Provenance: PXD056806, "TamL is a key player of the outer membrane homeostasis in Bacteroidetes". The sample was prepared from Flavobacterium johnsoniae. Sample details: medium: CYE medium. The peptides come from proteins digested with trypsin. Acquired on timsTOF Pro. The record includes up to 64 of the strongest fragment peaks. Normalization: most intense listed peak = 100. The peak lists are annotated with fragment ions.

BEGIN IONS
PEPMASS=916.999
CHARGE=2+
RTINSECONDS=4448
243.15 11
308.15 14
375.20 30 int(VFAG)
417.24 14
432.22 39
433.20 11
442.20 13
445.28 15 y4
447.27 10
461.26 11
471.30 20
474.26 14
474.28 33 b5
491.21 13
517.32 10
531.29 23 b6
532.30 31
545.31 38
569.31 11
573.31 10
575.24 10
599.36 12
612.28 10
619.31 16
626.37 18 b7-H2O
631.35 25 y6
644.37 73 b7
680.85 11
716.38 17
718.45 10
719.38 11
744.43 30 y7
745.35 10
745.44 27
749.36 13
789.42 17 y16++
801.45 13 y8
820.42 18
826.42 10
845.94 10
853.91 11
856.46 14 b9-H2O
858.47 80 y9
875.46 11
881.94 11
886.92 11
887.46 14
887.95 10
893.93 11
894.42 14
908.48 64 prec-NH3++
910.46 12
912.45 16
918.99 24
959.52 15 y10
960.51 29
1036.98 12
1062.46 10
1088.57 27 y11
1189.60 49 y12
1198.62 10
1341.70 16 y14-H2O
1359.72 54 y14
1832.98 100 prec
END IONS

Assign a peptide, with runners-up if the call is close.
GVVFAGLTETGGLDAANLK
Match probability: 90%